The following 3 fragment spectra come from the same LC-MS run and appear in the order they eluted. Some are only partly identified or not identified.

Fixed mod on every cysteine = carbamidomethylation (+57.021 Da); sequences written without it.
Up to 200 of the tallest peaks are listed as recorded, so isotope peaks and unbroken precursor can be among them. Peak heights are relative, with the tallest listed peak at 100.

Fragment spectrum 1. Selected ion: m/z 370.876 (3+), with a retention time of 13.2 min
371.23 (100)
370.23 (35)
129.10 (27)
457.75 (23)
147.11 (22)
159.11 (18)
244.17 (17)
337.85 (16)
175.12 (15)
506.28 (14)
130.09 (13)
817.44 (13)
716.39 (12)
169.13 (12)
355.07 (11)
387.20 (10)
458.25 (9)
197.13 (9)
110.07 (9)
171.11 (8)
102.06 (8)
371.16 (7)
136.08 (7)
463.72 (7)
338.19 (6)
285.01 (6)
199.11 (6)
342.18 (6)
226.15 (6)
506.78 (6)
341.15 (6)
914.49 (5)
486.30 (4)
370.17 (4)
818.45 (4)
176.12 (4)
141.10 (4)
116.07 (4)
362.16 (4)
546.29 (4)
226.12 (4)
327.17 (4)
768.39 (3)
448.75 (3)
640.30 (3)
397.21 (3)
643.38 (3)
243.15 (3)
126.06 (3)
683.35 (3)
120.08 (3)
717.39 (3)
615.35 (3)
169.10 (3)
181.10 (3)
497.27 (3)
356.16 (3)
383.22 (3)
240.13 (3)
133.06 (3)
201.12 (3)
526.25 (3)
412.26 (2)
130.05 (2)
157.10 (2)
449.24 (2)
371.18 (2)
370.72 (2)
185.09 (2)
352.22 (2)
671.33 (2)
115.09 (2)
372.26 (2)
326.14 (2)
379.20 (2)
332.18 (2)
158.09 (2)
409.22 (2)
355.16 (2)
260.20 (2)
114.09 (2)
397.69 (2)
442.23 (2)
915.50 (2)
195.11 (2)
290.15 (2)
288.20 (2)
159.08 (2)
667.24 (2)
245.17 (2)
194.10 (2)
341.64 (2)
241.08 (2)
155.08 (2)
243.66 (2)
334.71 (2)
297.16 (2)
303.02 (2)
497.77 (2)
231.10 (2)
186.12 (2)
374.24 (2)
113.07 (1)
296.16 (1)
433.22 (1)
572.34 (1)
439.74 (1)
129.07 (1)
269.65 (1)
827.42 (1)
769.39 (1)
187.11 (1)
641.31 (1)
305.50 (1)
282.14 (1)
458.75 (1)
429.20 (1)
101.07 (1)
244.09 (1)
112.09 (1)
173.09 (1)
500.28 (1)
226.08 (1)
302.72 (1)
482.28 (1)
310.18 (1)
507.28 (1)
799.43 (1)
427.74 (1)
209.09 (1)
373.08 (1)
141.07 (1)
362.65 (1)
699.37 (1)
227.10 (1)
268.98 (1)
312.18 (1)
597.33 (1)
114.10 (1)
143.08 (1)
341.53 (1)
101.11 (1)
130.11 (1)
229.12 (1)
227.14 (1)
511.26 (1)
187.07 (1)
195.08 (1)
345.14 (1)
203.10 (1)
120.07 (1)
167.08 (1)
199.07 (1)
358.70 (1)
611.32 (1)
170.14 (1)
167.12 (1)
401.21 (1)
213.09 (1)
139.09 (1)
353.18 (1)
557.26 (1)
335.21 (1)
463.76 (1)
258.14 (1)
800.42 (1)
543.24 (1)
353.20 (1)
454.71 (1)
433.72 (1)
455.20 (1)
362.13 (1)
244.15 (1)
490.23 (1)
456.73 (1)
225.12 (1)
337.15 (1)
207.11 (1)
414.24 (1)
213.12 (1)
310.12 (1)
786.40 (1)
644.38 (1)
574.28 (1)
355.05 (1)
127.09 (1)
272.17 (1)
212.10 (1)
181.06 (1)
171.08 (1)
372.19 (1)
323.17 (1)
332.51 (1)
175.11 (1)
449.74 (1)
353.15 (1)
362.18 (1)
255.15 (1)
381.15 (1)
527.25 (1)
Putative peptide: VPPTTENKPK
Match probability: 99%
Molecular formula: C49H83N13O16
Protein's organism: Homo sapiens
Explained peaks: 147.11 [y1 +K] | 244.17 [y2 +P] | 486.30 [y4 +NK] | 243.66 [y4++] | 615.35 [y5 +E] | 716.39 [y6 +T] | 358.70 [y6++] | 817.44 [y7 +T] | 409.22 [y7++] | 914.49 [y8 +P] | 457.75 [y8++] | 305.50 [y8+++] | 506.28 [y9++ +P] | 337.85 [y9+++] | 197.13 [b2 +VP] | 129.10 [y1-H2O] | 130.09 [y1-NH3] | 226.15 [y2-H2O] | 227.14 [y2-NH3] | 597.33 [y5-H2O] | 699.37 [y6-NH3] | 799.43 [y7-H2O] | 800.42 [y7-NH3] | 448.75 [y8-H2O++] | 497.27 [y9-H2O++] | 169.13 [a2] | 296.16 [internal PPT] | 345.14 [internal TEN] | 372.19 [internal ENK] | 397.21 [internal PPTT] | 429.20 [internal PTTE] | 526.25 [internal PPTTE] | 543.24 [internal PTTEN] | 640.30 [internal PPTTEN] | 671.33 [internal PTTENK] | 101.11 [imm K] | 102.06 [imm E] | 130.11 [y1-H2O isotope] | 170.14 [a2 isotope] | 245.17 [y2 isotope] | 338.19 [y9+++ isotope] | 449.24 [y8-H2O++ isotope] | 449.74 [y8-H2O++ 2nd isotope] | 458.25 [y8++ isotope] | 458.75 [y8++ 2nd isotope] | 497.77 [y9-H2O++ isotope] | 506.78 [y9++ isotope] | 507.28 [y9++ 2nd isotope] | 527.25 [internal PPTTE isotope] | 641.31 [internal PPTTEN isotope] | 717.39 [y6 isotope] | 818.45 [y7 isotope] | 915.50 [y8 isotope]

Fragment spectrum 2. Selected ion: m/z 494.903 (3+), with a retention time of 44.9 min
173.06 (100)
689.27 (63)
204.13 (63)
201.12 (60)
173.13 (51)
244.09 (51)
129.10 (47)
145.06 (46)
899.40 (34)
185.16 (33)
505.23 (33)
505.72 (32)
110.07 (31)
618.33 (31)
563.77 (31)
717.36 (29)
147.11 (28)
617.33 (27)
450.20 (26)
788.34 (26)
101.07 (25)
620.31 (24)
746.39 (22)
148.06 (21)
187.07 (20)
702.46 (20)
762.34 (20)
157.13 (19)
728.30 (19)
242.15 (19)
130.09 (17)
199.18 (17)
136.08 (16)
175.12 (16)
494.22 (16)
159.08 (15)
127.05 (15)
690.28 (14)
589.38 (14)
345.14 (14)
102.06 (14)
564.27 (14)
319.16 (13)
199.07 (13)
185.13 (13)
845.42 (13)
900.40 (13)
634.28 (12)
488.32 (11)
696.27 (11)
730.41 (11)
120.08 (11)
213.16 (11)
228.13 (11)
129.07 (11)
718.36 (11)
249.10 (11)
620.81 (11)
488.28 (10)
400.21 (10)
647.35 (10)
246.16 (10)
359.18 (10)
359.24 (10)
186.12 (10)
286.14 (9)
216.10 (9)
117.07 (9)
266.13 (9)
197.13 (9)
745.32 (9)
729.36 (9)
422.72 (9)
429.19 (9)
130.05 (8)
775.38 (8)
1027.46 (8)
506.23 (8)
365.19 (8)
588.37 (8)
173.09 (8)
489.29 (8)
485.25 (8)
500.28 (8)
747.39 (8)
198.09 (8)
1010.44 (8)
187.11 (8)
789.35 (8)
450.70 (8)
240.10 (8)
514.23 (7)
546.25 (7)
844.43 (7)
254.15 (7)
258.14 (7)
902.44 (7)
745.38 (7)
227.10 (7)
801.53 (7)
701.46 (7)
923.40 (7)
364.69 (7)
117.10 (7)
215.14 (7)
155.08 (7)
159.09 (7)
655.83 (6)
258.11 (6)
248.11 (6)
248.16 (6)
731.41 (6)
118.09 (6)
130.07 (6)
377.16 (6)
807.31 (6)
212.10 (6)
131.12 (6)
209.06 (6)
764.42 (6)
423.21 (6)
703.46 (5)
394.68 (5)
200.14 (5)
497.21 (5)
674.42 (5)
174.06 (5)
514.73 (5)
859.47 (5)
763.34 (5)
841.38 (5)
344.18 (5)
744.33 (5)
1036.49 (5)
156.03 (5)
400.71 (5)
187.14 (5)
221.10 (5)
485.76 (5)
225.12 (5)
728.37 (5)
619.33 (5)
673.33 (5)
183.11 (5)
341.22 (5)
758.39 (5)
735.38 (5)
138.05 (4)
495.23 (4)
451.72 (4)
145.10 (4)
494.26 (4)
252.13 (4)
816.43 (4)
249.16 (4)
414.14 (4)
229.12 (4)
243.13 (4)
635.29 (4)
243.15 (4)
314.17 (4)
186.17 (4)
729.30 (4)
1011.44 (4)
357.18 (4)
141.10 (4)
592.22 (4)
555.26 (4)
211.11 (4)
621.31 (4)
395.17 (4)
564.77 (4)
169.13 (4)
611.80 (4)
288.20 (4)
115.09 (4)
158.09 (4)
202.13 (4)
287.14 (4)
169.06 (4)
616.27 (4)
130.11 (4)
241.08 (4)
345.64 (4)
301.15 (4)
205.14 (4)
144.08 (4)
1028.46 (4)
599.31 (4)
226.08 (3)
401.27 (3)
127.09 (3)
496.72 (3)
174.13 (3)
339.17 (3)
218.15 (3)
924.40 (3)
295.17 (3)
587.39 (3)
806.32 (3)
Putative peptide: DGALVQHQEWDGK
Match probability: 99%
Molecular formula: C64H95N19O22
Explained peaks: 147.11 [y1 +K] | 204.13 [y2 +G] | 319.16 [y3 +D] | 634.28 [y5 +EW] | 762.34 [y6 +Q] | 899.40 [y7 +H] | 450.20 [y7++] | 1027.46 [y8 +Q] | 514.23 [y8++] | 563.77 [y9++ +V] | 620.31 [y10++ +L] | 655.83 [y11++ +A] | 173.06 [b2 +DG] | 244.09 [b3 +A] | 357.18 [b4 +L] | 129.10 [y1-H2O] | 130.09 [y1-NH3] | 186.12 [y2-H2O] | 187.11 [y2-NH3] | 301.15 [y3-H2O] | 616.27 [y5-H2O] | 744.33 [y6-H2O] | 745.32 [y6-NH3] | 1010.44 [y8-NH3] | 505.23 [y8-H2O++] | 505.72 [y8-NH3++] | 555.26 [y9-NH3++] | 611.80 [y10-NH3++] | 226.08 [b3-H2O] | 339.17 [b4-H2O] | 145.06 [a2] | 216.10 [a3] | 242.15 [internal GAL] | 341.22 [internal LVQ] | 365.19 [internal VQH] | 377.16 [internal HQE-H2O] | 395.17 [internal HQE] | 101.07 [imm Q] | 102.06 [imm E] | 110.07 [imm H] | 159.09 [imm W] | 174.06 [b2 isotope] | 205.14 [y2 isotope] | 243.15 [internal GAL isotope] | 450.70 [y7++ isotope] | 506.23 [y8-NH3++ isotope] | 514.73 [y8++ isotope] | 564.27 [y9++ isotope] | 564.77 [y9++ 2nd isotope] | 620.81 [y10++ isotope] | 621.31 [y10++ 2nd isotope] | 635.29 [y5 isotope] | 763.34 [y6 isotope] | 900.40 [y7 isotope] | 1011.44 [y8-NH3 isotope] | 1028.46 [y8 isotope]

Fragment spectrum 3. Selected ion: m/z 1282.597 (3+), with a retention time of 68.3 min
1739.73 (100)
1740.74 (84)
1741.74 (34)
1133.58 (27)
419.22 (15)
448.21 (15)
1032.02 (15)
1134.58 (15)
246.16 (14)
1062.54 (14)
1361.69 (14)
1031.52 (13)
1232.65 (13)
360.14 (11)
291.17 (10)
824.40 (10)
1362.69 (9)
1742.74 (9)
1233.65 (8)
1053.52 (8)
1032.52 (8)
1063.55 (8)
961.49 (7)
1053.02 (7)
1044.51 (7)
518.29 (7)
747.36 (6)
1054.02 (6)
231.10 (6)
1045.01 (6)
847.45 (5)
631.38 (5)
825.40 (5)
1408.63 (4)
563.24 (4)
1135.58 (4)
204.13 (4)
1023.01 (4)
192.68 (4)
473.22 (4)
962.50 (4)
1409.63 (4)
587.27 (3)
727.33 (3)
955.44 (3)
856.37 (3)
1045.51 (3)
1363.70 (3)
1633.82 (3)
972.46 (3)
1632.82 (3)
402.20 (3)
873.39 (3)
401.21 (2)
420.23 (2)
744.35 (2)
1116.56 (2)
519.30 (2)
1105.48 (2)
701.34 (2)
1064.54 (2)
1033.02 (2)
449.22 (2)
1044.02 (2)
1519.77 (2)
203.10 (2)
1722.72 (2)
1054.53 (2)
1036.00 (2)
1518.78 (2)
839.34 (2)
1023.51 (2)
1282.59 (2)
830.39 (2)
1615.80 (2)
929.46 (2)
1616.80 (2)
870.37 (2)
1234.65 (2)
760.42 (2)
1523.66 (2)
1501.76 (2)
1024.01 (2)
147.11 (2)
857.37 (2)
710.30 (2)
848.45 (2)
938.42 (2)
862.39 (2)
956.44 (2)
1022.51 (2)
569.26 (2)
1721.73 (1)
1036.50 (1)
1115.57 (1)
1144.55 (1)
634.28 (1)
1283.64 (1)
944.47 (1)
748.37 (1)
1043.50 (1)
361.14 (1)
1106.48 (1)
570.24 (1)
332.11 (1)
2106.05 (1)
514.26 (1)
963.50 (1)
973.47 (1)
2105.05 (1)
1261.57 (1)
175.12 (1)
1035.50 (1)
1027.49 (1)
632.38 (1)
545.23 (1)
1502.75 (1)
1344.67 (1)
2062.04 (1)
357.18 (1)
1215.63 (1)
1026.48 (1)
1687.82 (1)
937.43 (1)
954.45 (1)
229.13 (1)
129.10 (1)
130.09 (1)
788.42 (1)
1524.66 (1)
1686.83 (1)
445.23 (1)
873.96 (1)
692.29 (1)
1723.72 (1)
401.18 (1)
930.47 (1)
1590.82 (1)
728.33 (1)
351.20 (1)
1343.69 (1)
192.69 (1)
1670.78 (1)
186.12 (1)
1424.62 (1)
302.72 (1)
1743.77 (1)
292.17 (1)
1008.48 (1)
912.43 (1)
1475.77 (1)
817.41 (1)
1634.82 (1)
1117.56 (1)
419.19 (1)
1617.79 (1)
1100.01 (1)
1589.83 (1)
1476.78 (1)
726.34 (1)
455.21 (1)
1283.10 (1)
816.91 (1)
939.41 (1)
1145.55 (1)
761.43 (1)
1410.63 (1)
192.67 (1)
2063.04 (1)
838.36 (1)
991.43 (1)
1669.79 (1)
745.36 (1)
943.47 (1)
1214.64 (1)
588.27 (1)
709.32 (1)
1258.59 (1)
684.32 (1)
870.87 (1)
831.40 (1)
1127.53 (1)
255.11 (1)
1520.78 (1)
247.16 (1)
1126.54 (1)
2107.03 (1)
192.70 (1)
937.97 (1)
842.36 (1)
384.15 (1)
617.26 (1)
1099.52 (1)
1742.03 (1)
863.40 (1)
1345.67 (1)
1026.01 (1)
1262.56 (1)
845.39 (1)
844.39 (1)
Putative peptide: TSDTSGDFRNALLSLAKGDRSEDFGVNEDLADSDAR with an M+1 precursor
Match probability: 50%
Competing matches: TSDTSGDFRN(deam)ALLSLAKGDRSEDFGVNEDLADSDAR (40%)
The 1 Da shift has two readings: isotope or deamidation.
Protein's organism: Homo sapiens
Explained peaks (first sequence): 175.12 [y1 +R] | 246.16 [y2 +A] | 448.21 [y4 +SD] | 563.24 [y5 +D] | 634.28 [y6 +A] | 747.36 [y7 +L] | 862.39 [y8 +D] | 991.43 [y9 +E] | 1105.48 [y10 +N] | 1261.57 [y12 +GV] | 1408.63 [y13 +F] | 1523.66 [y14 +D] | 1739.73 [y16 +SE] | 870.37 [y16++] | 229.13 [y2-NH3] | 545.23 [y5-H2O] | 617.26 [y6-NH3] | 1721.73 [y16-H2O] | 1722.72 [y16-NH3] | 332.11 [internal SED] | 419.19 [internal DFGV] | 247.16 [y2 isotope] | 449.22 [y4 isotope] | 748.37 [y7 isotope] | 863.40 [y8 isotope] | 870.87 [y16++ isotope] | 1106.48 [y10 isotope] | 1409.63 [y13 isotope] | 1410.63 [y13 2nd isotope] | 1524.66 [y14 isotope] | 1723.72 [y16-NH3 isotope] | 1740.74 [y16 isotope] | 1741.74 [y16 2nd isotope] | 1742.74 [y16 3rd isotope]

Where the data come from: The material is from Homo sapiens. Experimental condition: material: saliva; clinical group: healthy; fraction: 7. The data were collected using HCD fragmentation.